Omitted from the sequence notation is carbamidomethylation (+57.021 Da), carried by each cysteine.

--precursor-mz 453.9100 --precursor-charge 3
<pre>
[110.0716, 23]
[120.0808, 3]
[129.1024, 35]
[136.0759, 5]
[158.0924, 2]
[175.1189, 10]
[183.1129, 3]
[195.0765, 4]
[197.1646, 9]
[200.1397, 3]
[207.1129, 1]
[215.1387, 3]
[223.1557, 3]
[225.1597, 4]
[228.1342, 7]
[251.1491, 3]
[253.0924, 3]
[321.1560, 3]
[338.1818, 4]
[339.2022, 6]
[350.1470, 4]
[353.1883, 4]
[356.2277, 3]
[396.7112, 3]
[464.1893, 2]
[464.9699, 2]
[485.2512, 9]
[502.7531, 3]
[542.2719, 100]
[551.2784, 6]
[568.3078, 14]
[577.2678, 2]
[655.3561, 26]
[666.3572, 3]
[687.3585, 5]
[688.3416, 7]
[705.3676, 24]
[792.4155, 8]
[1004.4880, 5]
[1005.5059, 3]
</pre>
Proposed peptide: KINPDHIGFYR (almost certain)
Modifications: none
Molecular formula: C63H94N18O16
Monoisotopic mass: 1358.7095 Da
Intensity explained: 83%
Precursor neutral mass: 1358.708 Da
Order not shown by the fragments: K1-N3, P4-D5
Fragment matches: 110.0716 [imm H], 120.0808 [imm F], 136.0759 [imm Y], 158.0924 [y1-NH3], 175.1189 [y1], 200.1397 [int. IN-CO], 223.1557 [int. HI-CO], 225.1597 [b2-NH3], 228.1342 [int. IN], 251.1491 [int. HI], 253.0924 [int. DH], 321.1560 [y2-NH3], 338.1818 [y2], 339.2022 [b3-NH3], 350.1470 [int. PDH], 353.1883 [b6^2], 356.2277 [b3], 396.7112 [y6^2], 464.1893 [int. NPDH], 485.2512 [y3], 502.7531 [y8^2], 542.2719 [y4], 551.2784 [b5-NH3], 568.3078 [b5], 655.3561 [y5], 687.3585 [b6-H2O], 688.3416 [b6-NH3], 705.3676 [b6], 792.4155 [y6], 1004.4880 [y8], 1005.5059 [b9-NH3]

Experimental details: The sample analysed here came from Homo sapiens. The technique used to fragment the peptides was HCD.